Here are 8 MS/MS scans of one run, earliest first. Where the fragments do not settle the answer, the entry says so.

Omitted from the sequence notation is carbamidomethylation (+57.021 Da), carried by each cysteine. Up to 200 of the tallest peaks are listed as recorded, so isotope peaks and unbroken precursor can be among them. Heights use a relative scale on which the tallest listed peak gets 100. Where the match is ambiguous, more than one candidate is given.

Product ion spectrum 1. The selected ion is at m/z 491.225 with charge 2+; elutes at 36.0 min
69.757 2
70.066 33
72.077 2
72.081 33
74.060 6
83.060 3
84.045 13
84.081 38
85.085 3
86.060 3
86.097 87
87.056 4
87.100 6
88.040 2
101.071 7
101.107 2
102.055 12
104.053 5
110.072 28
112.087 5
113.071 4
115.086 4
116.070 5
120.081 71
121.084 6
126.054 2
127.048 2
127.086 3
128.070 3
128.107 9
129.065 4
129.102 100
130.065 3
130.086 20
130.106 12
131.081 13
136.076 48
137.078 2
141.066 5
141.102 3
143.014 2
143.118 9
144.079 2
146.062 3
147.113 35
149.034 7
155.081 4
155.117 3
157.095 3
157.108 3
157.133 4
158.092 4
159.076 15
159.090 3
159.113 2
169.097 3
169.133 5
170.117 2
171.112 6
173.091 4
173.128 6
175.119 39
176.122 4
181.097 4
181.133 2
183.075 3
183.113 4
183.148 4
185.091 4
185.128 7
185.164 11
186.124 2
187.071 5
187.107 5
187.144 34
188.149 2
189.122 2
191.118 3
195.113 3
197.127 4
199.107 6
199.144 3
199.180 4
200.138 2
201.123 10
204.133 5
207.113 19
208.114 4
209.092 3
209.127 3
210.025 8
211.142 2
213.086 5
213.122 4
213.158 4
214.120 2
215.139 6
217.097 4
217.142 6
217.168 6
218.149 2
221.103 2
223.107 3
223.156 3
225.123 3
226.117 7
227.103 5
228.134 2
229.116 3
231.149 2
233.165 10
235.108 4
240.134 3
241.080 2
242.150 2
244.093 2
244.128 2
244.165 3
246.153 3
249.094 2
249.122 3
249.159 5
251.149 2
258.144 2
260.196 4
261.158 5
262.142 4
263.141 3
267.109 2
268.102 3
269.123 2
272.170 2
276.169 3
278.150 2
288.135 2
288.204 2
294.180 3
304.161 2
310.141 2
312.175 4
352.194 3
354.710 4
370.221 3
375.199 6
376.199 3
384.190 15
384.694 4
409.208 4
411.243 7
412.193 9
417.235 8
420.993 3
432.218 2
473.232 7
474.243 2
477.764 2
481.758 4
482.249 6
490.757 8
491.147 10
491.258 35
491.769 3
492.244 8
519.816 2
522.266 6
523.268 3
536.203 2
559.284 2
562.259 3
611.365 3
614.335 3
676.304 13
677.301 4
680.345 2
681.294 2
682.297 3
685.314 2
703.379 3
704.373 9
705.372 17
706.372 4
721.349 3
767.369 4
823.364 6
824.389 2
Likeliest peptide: ASFNH[Oxidation]FDK, tentative
What each peak is:
y1-H2O 129.102
imm(F) 120.081
imm(K-NH3) 84.081
y1 147.113
imm(H) 110.072
y1-NH3 130.086
b2 159.076
a2 131.081
y5 676.304
y1-H2O M+1 130.106
y6(2+) 412.193
imm(F) M+1 121.084
y6 823.364
b2-H2O 141.066
y3 409.208
y5 M+1 677.301
y2 262.142
imm(N) 87.056
imm(K-NH3) M+1 85.085
y4 562.259
imm(D) 88.040
b3-H2O 288.135
a3 278.150
y2-H2O 244.128
imm(K) 101.107

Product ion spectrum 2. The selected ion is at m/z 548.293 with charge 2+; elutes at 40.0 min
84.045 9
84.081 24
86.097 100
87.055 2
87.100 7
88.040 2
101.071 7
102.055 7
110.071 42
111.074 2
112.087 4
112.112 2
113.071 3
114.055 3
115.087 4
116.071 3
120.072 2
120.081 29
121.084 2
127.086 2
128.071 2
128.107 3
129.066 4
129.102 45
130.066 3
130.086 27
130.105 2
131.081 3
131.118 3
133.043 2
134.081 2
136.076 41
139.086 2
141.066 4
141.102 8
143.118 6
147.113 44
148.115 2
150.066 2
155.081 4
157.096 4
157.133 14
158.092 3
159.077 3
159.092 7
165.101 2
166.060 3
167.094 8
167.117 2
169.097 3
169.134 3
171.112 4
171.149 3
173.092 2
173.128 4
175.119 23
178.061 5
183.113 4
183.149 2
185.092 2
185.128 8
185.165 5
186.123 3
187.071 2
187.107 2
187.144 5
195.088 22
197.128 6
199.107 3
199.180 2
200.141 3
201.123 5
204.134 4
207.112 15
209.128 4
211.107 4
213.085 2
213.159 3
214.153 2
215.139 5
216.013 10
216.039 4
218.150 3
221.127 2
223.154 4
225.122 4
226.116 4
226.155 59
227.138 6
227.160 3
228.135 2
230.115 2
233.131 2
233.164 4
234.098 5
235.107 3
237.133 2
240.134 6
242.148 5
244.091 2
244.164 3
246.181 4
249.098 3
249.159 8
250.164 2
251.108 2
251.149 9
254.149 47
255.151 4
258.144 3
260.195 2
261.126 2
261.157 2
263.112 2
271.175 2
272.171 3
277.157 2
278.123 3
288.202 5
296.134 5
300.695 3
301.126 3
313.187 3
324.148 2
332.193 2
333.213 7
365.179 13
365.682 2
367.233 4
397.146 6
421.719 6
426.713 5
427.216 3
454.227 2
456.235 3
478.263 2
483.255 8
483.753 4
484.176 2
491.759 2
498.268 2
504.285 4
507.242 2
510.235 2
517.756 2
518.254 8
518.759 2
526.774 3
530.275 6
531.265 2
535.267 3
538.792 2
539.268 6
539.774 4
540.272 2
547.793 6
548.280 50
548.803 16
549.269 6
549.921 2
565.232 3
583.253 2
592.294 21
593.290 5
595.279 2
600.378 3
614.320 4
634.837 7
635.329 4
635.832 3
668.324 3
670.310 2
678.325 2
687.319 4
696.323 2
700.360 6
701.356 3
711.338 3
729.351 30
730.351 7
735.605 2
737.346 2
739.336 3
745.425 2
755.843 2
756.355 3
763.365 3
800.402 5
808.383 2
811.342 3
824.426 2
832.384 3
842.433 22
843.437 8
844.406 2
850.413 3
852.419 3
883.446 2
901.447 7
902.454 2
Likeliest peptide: [Delta:H(2)C(2)]-NIIHGSDSVK, fairly confident
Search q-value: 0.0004
Protein: Nucleoside diphosphate kinase A (Nme1, P15532)
Order not shown by the fragments: S6-D7
What each peak is:
imm(L/I) 86.097
a2 226.155
b2 254.149
y1-H2O 129.102
y1 147.113
imm(H) 110.071
y7 729.351
y1-NH3 130.086
imm(K-NH3) 84.081
y8 842.433
HG internal 195.088
y6 592.294
y7(2+) 365.179
IH internal 251.149
y8 M+1 843.437
HG-CO internal 167.094
y3 333.213
imm(L/I) M+1 87.100
y7 M+1 730.351
y8(2+) 421.719
HGSD internal 397.146
b1 141.066
b3 367.233
IH-CO internal 223.154
y2 246.181
b2 M+1 255.151
a1 113.071
b7 763.365
SV-H2O internal 169.097
a2 M+1 227.160
b8-H2O 832.384
y5 535.267
b8 850.413
y7-H2O 711.338
imm(D) 88.040
y9(2+) 478.263
y8-H2O 824.426
imm(N) 87.055
SV internal 187.107
y1-H2O M+1 130.105
imm(H) M+1 111.074
y1 M+1 148.115
y7(2+) M+1 365.682

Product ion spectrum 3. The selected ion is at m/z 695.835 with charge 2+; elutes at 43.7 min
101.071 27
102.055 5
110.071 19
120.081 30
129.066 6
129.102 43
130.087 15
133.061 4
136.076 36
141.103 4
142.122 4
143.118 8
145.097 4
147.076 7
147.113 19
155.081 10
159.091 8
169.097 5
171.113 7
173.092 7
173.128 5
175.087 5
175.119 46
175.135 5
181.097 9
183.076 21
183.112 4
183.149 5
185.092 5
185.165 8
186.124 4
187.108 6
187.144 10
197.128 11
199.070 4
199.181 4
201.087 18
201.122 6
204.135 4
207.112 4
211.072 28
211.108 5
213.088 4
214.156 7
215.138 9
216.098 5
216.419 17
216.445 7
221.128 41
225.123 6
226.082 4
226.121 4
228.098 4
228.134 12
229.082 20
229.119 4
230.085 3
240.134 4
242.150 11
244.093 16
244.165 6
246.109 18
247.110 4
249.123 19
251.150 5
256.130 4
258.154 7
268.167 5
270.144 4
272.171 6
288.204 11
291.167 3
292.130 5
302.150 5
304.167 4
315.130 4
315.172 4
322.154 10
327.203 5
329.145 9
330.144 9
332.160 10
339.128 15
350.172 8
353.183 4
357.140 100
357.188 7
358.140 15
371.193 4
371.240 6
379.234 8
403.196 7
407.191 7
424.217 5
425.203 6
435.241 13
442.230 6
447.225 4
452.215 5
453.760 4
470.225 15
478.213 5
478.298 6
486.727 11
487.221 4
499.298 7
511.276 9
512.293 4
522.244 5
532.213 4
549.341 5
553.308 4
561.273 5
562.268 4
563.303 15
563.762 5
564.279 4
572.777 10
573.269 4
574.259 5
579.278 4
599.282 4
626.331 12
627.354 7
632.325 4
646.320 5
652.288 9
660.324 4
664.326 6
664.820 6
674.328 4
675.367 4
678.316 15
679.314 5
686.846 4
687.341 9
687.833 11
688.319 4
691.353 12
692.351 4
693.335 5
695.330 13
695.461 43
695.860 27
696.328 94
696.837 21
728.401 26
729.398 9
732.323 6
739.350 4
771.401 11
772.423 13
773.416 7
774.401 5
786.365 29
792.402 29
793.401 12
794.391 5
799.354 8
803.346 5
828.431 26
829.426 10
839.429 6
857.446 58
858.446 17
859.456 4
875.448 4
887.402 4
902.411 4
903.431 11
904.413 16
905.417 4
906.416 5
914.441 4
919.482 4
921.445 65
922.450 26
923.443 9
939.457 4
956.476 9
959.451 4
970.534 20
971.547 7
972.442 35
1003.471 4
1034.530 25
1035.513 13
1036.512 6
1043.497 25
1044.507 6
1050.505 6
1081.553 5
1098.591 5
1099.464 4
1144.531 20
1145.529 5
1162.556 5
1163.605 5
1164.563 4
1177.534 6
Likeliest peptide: [Acetyl]-ADQIETQQLM[Oxidation]R, leaning
What each peak is:
b3 357.140
y7 921.445
y7-CH4SO 857.446
y1 175.119
y6 792.402
b2-H2O 211.072
imm(Q) 101.071
y6-CH4SO 728.401
y7 M+1 922.450
y8 1034.530
y8-CH4SO 970.534
b2 229.082
a2 201.087
y7-CH4SO M+1 858.446
y7-NH3 904.413
b4 470.225
b3 M+1 358.140
b3-H2O 339.128
y3 435.241
y6 M+1 793.401
y5 691.353
y7-H2O 903.431
y2 322.154
y6-CH4SO M+1 729.398
a3 329.145
y4-CH4SO 499.298
y5-CH4SO 627.354
y2-CH4SO 258.154
a4 442.230
y3-CH4SO 371.240
y9-CH4SO 1098.591
b4-H2O 452.215
imm(E) 102.055
QIE-H2O internal 353.183
y5-NH3 674.328
y5 M+1 692.351
QIE internal 371.193
y7-CH4SO M+2 859.456
y7-NH3 M+1 905.417
b2 M+1 230.085

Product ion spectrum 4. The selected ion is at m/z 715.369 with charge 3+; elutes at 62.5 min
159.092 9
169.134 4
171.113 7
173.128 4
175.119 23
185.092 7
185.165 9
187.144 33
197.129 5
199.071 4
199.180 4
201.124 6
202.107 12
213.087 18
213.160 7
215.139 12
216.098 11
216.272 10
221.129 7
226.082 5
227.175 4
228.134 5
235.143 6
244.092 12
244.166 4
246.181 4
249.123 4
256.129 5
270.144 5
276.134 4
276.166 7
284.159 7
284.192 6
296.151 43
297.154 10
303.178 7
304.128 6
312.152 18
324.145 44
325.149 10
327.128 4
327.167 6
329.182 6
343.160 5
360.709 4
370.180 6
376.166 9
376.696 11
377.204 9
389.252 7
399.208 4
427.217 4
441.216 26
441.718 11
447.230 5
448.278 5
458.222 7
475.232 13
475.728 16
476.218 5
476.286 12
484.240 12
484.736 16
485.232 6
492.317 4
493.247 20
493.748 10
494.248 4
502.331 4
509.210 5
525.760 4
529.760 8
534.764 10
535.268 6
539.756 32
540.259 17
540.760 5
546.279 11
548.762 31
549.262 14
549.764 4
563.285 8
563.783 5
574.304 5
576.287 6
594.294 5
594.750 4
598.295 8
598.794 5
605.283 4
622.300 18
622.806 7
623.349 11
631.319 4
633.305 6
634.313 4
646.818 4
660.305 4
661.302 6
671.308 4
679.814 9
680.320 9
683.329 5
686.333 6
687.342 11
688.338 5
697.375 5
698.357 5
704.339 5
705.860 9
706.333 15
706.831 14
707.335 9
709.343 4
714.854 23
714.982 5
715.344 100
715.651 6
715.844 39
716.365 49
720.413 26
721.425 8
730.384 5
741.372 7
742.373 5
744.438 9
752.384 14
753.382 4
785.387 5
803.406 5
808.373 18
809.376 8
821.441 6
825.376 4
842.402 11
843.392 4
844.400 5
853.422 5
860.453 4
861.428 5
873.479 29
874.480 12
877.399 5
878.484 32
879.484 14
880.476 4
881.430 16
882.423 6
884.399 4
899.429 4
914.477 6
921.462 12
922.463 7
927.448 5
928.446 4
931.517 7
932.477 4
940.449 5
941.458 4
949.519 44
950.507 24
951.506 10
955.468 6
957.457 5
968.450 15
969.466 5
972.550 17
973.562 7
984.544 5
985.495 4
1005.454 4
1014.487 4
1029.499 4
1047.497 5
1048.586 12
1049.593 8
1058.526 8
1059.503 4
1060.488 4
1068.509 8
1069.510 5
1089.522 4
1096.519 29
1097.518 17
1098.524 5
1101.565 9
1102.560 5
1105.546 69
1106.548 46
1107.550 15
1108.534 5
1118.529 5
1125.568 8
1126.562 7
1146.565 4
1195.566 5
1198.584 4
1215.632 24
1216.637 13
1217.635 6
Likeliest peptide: [Delta:H(2)C(2)]-RGHVFEESQVAGTPMFVVK, tentative
What each peak is:
y9 949.519
b9-H2O(2+) 539.756
y8 878.484
b9(2+) 548.762
b9 1096.519
b7(2+) 441.216
y6 720.413
b9-H2O(2+) M+1 540.259
b9 M+1 1097.518
b8(2+) 484.736
b7 881.430
b8-H2O(2+) 475.728
b8 968.450
b9(2+) M+1 549.262
y8 M+1 879.484
b6 752.384
y10 1048.586
b5 623.349
b6(2+) 376.696
b7(2+) M+1 441.718
b3 377.204
y10 M+1 1049.593
b10(2+) 598.295
y9-H2O 931.517
AGTP internal 327.167
VAGT internal 329.182
PMFVV internal 574.304
GTP internal 256.129
b10(2+) M+1 598.794
b9-H2O(2+) M+2 540.760
VAG internal 228.134
b8-NH3(2+) 476.218
b13-NH3(2+) 704.339
b9 M+2 1098.524
y9-NH3 932.477
y3(2+) 173.128
y6(2+) 360.709
b6 M+1 753.382
y2 246.181
y4 492.317
b9(2+) M+2 549.764

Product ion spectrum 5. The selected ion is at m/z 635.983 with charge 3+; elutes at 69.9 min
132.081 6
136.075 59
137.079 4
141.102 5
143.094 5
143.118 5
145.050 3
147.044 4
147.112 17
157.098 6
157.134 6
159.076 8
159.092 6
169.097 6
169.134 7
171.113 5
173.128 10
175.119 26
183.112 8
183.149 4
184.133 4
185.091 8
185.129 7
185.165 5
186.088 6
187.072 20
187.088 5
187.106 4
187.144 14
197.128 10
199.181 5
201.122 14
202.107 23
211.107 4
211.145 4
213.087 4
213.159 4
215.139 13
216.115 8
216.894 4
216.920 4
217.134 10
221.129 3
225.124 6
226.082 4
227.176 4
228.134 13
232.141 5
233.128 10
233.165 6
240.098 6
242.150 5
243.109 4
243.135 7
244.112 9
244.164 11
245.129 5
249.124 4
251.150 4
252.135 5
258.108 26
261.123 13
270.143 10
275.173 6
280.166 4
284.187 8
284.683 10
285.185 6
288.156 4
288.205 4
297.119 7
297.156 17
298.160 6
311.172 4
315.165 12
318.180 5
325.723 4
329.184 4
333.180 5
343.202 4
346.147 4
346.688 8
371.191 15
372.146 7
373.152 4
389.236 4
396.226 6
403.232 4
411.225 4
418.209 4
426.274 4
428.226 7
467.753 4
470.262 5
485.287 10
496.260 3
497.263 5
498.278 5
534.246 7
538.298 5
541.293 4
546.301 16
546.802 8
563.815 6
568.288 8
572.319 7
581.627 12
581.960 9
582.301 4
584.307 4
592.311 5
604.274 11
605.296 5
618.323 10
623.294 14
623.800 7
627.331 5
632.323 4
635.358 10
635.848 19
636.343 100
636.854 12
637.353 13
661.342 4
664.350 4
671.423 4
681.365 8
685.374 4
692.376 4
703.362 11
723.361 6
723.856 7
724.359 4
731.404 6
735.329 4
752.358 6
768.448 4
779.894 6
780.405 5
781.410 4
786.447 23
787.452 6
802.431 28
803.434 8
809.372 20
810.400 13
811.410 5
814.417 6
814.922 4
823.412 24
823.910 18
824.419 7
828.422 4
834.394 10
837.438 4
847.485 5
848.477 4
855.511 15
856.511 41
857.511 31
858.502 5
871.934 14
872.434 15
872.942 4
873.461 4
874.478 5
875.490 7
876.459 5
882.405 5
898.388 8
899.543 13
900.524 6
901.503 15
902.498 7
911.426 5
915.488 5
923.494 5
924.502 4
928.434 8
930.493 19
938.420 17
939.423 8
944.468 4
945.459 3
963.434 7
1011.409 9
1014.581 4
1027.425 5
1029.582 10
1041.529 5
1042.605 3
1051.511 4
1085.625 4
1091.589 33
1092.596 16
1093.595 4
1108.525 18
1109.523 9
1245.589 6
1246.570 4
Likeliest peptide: YPSLSLHGIEGAFS[Formyl]GSGAK, tentative / YPSLSLHGIEGAFSGS[Formyl]GAK, tentative
Same sequence; the site is what is uncertain.
Protein: Cytosolic non-specific dipeptidase (Cndp2, Q9D1A2)
What each peak is for the leading candidate:
imm(Y) 136.075
EGA internal 258.108
y17(2+) 823.412
y9 809.372
y12 1108.525
y17(2+) M+1 823.910
y1 147.112
y10 938.420
IEGA internal 371.191
y18(2+) M+1 872.434
y13(2+) 623.294
y2-NH3 201.122
y18(2+) 871.934
b2 261.123
y18(3+) 581.627
SLS-H2O internal 270.143
a2 233.128
y18(3+) M+1 581.960
y12 M+1 1109.523
y10 M+1 939.423
y6 534.246
y17(2+) M+2 824.419
y13(2+) M+1 623.800
y15(2+) M+1 723.856
b8(2+) 428.226
y13 1245.589
y15(2+) 723.361
y8 752.358
y16(2+) 779.894
y17-H2O(2+) 814.417
EGA-H2O internal 240.098
y3 275.173
b7-H2O 780.405
y8-NH3 735.329
y11 1051.511
b8-H2O 837.438
imm(Y) M+1 137.079
b7-H2O M+1 781.410
y17-H2O(2+) M+1 814.922
y15(2+) M+2 724.359
b2-H2O 243.109
SLS internal 288.156
y18(2+) M+2 872.942
b6 661.342

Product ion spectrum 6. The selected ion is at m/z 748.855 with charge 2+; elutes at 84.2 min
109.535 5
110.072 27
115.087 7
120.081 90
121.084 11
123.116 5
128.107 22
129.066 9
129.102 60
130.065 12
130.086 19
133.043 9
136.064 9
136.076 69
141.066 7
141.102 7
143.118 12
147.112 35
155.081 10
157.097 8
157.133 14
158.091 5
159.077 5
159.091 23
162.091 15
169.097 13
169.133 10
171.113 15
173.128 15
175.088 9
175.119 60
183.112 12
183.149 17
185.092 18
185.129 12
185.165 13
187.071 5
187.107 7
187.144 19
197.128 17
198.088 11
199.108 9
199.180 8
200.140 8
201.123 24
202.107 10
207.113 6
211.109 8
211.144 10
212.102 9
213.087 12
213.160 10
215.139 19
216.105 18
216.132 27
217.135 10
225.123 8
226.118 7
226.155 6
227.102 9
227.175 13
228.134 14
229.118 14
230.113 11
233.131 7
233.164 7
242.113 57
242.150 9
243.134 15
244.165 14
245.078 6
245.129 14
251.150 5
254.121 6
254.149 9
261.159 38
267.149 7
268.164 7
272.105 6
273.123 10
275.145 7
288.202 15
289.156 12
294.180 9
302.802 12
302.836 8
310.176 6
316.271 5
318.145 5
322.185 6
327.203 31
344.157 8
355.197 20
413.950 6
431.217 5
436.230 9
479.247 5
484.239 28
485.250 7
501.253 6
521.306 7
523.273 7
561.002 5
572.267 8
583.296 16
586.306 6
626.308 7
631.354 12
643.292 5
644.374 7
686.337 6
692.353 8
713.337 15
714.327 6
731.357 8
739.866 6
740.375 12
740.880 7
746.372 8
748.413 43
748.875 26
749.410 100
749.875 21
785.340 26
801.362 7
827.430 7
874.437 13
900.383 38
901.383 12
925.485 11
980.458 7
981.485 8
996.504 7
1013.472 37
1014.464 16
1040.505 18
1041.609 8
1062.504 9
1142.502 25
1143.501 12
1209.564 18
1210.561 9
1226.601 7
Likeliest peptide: [Delta:H(2)C(2)]-TGGLEIDSDFGGFR, fairly confident
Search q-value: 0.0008
Order not shown by the fragments: T1-G2, D7-D9
What each peak is:
imm(F) 120.081
y1 175.119
b3 242.113
y8 900.383
y9 1013.472
a4 327.203
b5 484.239
y10 1142.502
b4 355.197
b2 185.092
y5 583.296
GGL internal 228.134
y10 M+1 1143.501
y8 M+1 901.383
imm(F) M+1 121.084
y4 436.230
a2 157.097
y2 322.185
y1-NH3 158.091

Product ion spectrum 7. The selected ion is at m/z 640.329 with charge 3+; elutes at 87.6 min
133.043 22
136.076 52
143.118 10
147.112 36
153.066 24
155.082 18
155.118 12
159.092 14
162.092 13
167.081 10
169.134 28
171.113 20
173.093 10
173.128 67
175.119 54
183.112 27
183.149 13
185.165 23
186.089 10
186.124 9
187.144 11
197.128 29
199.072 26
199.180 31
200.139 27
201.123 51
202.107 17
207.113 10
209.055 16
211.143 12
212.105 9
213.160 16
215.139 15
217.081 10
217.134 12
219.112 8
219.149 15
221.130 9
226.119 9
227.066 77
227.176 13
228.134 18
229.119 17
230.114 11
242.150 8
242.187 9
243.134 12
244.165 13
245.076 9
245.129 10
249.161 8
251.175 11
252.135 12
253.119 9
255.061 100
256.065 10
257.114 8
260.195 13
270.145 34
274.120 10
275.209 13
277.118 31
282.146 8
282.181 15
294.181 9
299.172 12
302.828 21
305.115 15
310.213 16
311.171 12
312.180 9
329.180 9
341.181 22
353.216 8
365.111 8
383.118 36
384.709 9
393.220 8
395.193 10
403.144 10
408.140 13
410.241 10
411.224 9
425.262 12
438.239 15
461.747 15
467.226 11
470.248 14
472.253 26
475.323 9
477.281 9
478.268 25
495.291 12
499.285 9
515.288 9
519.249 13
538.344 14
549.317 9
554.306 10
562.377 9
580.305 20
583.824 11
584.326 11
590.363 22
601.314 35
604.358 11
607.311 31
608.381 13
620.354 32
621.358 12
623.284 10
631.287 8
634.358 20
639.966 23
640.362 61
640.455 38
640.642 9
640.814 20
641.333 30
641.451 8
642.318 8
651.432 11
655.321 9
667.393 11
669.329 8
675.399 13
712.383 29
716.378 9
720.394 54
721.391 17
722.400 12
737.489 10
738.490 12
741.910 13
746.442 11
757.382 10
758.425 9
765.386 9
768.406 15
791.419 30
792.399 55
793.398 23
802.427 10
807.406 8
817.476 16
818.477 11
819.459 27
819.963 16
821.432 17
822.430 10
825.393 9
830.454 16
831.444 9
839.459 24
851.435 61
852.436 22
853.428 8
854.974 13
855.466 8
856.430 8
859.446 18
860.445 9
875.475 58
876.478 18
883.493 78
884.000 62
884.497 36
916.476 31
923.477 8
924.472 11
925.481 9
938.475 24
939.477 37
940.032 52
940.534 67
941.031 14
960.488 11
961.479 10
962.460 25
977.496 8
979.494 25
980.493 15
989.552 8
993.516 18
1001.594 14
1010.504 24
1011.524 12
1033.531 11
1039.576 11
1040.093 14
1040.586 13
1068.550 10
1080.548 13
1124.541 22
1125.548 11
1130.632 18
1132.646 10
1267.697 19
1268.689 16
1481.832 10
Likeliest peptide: [Acetyl]-AGKPVICATQMLESMIK, fairly confident
Protein: Pyruvate kinase PKM (Pkm, P52480)
Order not shown by the fragments: A1-K3, P4-V5, S14-M15
What each peak is:
y7 851.435
y6 720.394
y1 147.112
y5 607.311
y4 478.268
y8-NH3 962.460
y8 979.494
b2-H2O 153.066
y7 M+1 852.436
b6-H2O 590.363
imm(C(cam)) 133.043
y6 M+1 721.391
b8-H2O 821.432
b7 768.406
b9-H2O(2+) 461.747
y8 M+1 980.493
y9 1080.548
y2 260.195
b6 608.381
b3 299.172
y6 M+2 722.400
b5 495.291
b8-H2O M+1 822.430
b10 1068.550
y8-H2O 961.479
b8-H2O(2+) 411.224
y2-H2O 242.187
b7(2+) 384.709
b5-H2O 477.281
b3-NH3 282.146

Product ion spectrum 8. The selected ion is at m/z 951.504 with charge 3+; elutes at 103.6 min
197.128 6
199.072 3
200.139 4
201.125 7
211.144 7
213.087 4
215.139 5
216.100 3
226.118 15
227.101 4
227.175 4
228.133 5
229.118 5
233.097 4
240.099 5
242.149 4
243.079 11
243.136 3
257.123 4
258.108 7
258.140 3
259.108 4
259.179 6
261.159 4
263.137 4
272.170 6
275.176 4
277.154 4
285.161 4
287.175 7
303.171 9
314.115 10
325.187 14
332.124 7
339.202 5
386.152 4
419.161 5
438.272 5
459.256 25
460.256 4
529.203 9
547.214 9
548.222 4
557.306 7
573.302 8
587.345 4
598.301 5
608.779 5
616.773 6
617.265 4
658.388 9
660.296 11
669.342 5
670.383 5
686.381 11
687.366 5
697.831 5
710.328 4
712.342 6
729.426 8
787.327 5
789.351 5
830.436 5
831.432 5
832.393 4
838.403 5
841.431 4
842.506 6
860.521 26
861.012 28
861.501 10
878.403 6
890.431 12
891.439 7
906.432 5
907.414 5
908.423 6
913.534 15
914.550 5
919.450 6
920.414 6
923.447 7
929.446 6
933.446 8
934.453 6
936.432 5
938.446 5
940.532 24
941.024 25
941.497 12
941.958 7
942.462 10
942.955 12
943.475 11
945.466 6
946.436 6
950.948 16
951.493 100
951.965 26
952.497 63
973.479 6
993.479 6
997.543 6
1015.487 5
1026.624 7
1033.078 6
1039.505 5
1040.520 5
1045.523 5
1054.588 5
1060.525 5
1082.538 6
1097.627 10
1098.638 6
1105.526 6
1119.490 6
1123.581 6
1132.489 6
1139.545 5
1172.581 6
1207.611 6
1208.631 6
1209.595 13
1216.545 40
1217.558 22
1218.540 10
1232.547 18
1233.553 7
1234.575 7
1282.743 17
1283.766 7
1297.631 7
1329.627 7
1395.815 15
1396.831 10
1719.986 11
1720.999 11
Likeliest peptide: [Acetyl]-MSASQLEALCPQVINAALALAAKPQSK, fairly confident
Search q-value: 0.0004
Protein: Catenin alpha-1 (Ctnna1, P26231)
Order not shown by the fragments: M1-A3, A8-L9, P11-V13, N15-A17, P24-K27
What each peak is:
y17(2+) 860.521
y4 459.256
y18(2+) 940.532
y13 1282.743
y14 1395.815
y9 913.534
PQV internal 325.187
y17 1719.986
b2-H2O 243.079
y17 M+1 1720.999
b6 660.296
b3-H2O 314.115
y14 M+1 1396.831
y6 658.388
b5-H2O 529.203
b5 547.214
y7 729.426
y10 1026.624
b3 332.124
a9 945.466
y8 842.506
b9 973.479
b7 789.351
PQVI internal 438.272
b4 419.161
b5 M+1 548.222
y5 587.345
y4 M+1 460.256
NAA internal 257.123
a2 233.097

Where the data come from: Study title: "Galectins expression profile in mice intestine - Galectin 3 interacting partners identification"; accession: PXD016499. Organism: Mus musculus. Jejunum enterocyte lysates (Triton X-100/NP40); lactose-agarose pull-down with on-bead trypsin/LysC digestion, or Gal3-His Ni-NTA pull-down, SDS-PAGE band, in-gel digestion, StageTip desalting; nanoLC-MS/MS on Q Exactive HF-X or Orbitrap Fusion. Experimental condition: strain: C57BL/6; material: jejunum enterocytes. The protease used was trypsin. Fragmentation method: HCD.